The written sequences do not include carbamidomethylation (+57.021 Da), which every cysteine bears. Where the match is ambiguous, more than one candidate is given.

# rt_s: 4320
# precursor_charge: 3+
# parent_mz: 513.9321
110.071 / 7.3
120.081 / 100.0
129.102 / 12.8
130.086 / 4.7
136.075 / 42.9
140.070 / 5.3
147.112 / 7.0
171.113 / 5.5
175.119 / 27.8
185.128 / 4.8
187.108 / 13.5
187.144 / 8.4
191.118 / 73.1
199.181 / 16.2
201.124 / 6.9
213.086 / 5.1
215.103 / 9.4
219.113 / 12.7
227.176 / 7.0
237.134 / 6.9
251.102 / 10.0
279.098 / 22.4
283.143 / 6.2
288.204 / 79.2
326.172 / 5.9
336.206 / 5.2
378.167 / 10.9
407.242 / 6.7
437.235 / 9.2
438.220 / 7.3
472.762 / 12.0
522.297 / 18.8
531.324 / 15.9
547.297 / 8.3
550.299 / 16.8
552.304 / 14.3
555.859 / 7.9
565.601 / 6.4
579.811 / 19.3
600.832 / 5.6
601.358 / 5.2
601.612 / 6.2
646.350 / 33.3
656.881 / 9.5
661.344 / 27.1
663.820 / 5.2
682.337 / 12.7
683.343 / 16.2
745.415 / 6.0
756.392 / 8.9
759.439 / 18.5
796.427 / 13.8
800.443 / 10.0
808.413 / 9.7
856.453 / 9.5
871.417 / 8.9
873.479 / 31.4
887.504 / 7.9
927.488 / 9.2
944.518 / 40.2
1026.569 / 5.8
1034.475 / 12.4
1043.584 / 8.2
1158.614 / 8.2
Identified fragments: 175.119 y1 | 288.204 y2 | 531.324 y4 | 646.350 y5 | 759.439 y6 | 873.479 y7 | 944.518 y8 | 472.762 y8^2 | 1043.584 y9 | 522.297 y9^2 | 1158.614 y10 | 579.811 y10^2 | 661.344 y11^2 | 219.113 b2 | 683.343 b12^2 | 856.453 y7-17 | 927.488 y8-17 | 1026.569 y9-17 | 191.118 a2 | 171.113 int(VA) | 187.108 int(DV-28) | 215.103 int(DV) | 251.102 int(YD-28) | 279.098 int(YD) | 378.167 int(YDV) | 120.081 F immonium | 136.075 Y immonium
Likeliest peptide: AFYDVANLDKDIR
Assignment confidence: very strong, 99%
Mods: none
Calculated mass: 1538.7729 Da
Mass error: +1.0 ppm
Explained intensity: 69%
Bonds covered: 10 of 12
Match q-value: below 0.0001
Measured neutral mass: 1538.774 Da
Order taken from the database: A1-F2, K10-D11

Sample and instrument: Organism of origin: Toxoplasma gondii ME49. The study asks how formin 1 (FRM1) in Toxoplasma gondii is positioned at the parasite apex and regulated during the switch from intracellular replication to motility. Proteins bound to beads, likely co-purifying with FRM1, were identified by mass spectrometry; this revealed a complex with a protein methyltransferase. Conditions of this sample: strain: ME49; extract: in-gel tryptic digest. Enzymatic digestion was performed using trypsin. The peptides were measured on Orbitrap Eclipse.